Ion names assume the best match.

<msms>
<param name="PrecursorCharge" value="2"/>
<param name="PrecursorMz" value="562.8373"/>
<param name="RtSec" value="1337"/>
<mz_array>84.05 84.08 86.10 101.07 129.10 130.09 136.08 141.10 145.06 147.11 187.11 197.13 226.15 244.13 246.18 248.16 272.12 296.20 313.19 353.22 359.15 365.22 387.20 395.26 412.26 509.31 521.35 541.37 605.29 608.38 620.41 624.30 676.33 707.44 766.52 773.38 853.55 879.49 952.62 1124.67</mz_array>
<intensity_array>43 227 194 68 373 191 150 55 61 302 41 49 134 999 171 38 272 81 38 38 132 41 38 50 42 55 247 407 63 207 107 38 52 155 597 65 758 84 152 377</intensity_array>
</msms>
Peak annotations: 147.11 [y1 +K] | 246.18 [y2 +V] | 541.37 [y5 +PVV] | 766.52 [y7 +PK] | 853.55 [y8 +S] | 952.62 [y9 +V] | 272.12 [b2 +D[Carbamidomethyl]V] | 359.15 [b3 +S] | 879.49 [b8] | 129.10 [y1-H2O] | 130.09 [y1-NH3] | 145.06 [a1] | 244.13 [a2] | 1124.67 [precursor] | 187.11 [VS internal] | 197.13 [PV internal] | 226.15 [PK internal] | 296.20 [PVV internal] | 313.19 [SPK internal] | 395.26 [PVVV internal] | 412.26 [VSPK internal] | 521.35 [PKPVV internal] | 620.41 [PKPVVV internal] | 84.08 [K-NH3 immonium]
Leading candidate: D[Carbamidomethyl]VSPKPVVVK
Confidence: moderate
Also possible: [Carbamidomethyl]-DVSPKPVVVK (very low)
The doubt is over which residue is modified.

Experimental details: Species sampled: Candida albicans. Digestion of the proteins employed trypsin. For these measurements the instrument was Q Exactive.